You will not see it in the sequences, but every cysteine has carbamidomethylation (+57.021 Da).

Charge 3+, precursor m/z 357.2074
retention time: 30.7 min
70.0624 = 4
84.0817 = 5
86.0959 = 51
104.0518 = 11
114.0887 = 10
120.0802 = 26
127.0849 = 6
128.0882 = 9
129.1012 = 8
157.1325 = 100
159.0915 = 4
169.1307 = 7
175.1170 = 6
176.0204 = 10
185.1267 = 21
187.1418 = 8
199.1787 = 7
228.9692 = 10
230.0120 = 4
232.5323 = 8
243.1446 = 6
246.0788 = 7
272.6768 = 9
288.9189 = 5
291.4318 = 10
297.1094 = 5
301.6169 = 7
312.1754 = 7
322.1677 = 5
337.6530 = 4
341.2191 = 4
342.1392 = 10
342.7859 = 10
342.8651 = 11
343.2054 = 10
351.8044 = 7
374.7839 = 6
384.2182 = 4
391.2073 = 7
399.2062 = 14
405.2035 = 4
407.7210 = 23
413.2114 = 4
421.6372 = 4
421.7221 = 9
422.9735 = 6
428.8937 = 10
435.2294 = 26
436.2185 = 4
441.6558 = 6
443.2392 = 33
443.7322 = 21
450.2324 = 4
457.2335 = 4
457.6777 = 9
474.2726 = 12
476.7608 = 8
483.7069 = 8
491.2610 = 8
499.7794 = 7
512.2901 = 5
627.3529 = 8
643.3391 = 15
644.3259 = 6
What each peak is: 175.1170 [y1 +R]; 312.1754 [y2 +H]; 399.2062 [y3 +S]; 512.2901 [y4 +I]; 643.3391 [y5 +M]; 322.1677 [y5^2]; 407.7210 [y6^2 +K[Carbamyl]]; 443.2392 [y7^2 +A]; 499.7794 [y8^2 +I]; 185.1267 [b2 +AI]; 491.2610 [y8-NH3^2]; 157.1325 [a2]; 243.1446 [internal-AK[Carbamyl]]; 86.0959 [immonium L/I]; 104.0518 [immonium M]
Shortlist:
#1 AIAK[Carbamyl]MISHR (probable, 90%)
Mods: carbamylation on K4
Calculated mass: 1068.5862 Da
Error: +13.2 ppm
Explained intensity: 44%
From protein: Ester cyclase (HFX_2752, I3R869)
Protein positions: 149-157
Species: Haloferax mediterranei
Observed mass: 1068.600 Da
Order taken from the database: none

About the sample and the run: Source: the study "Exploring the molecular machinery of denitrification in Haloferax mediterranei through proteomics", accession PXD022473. organism=Haloferax mediterranei ATCC 33500. Sample details: strain: R-4 (ATCC 33500); material: membrane fraction (detergent micelles); genotype: wild type; treatment: anaerobic with 50 mM nitrate (denitrifying); time: 6 days anaerobic incubation; medium: 20% salt water with 0.5% yeast extract; extract: Triton X-100 solubilised membrane proteins; method: reversed-phase peptide LC, positive ESI QTOF, Auto MS/MS. Protein cleavage by trypsin. Fragmentation by CID.